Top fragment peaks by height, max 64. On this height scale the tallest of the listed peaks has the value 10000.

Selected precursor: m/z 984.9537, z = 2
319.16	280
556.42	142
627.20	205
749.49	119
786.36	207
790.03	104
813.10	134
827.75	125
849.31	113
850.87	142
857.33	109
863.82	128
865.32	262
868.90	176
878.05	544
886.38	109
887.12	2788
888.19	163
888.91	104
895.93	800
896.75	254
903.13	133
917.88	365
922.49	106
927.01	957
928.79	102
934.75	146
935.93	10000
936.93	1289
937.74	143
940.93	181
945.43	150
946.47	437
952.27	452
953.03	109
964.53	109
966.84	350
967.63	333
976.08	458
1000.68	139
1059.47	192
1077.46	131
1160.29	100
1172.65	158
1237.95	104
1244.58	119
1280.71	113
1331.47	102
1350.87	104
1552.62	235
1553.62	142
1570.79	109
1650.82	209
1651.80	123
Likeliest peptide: (+229.16)-S(+79.97)RTAS(+79.97)LTSAASIDGSR (prob. 25%); (+229.16)-SRT(+79.97)AS(+79.97)LTSAASIDGSR (prob. 20%); (+229.16)-S(+79.97)RTASLTS(+79.97)AASIDGSR (prob. 10%); (+229.16)-S(+79.97)RTASLTSAAS(+79.97)IDGSR (prob. 10%)
Measured neutral mass: 1967.893 Da
Ion assignments for the leading candidate:
- precursor-H3PO4++, 935.93
- precursor-H2O++, 976.08
- y10-H2O, 946.47
- y3, 319.16
- b13-H3PO4, 1552.62
- b13, 1650.82
- b4-H3PO4, 627.20
- b3-H3PO4, 556.42
- b13-H3PO4 iso1, 1553.62
- b13 iso1, 1651.80

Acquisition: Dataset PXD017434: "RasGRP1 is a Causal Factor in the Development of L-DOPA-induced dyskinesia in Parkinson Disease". Organism: Mus musculus. Sample conditions: material: striatum; treatment: L-DOPA; extract: phosphopeptide enrichment (Fe-NTA). The protease here was trypsin. Acquisition details: instrument Orbitrap Fusion, fragmentation CID. Fragment m/z values are accurate only to about 0.5.